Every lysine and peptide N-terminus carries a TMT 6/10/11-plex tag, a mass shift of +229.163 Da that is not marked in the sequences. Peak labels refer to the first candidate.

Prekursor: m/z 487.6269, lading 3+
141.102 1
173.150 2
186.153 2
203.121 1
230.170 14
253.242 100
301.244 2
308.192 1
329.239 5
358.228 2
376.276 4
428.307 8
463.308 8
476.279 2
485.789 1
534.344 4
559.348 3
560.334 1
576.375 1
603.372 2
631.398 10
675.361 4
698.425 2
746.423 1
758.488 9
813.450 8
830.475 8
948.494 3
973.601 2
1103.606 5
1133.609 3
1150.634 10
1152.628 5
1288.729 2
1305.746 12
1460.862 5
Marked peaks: 230.170 (cleaved tag), 301.244 (a1), 329.239 (b1), 358.228 (b4^2), 376.276 (y1), 428.307 (b2), 463.308 (y2), 534.344 (y3), 559.348 (b3), 631.398 (y4), 698.425 (b4-NH3), 746.423 (y5), 813.450 (b5-NH3), 830.475 (b5), 1460.862 (parent)
Assignment: VVMRDPASK, near certain
Modified residues: only the fixed ones
Formula: C58[13C]8H115N15[15N]2O17S
Calculated monoisotopic mass: 1459.8587 Da
Precursor mass error: +0.1 ppm
Share of listed intensity explained: 34%
Backbone bonds with an ion: 8 of 8
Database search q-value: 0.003
Order not fixed by the main ion series: none

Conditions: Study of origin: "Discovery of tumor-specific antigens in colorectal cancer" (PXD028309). Sample organism: Homo sapiens. CHAPS lysis, W6/32 anti-HLA class I immunoprecipitation of MHC I peptides, TMT labeling (TMT6plex cell lines, TMT10plex tissues), C18 desalting; nanoLC C18 106-min gradient, Orbitrap Exploris 480 positive mode DDA top20. Sample details: material: colon tissue (tumor and matched normal adjacent tissue); clinical group: colorectal cancer patient; extract: MHC class I immunoprecipitation (W6/32); tmt channels: normal adjacent tissue (126) and tumor (127N). The digest was prepared with trypsin. Data were collected on Orbitrap Exploris 480.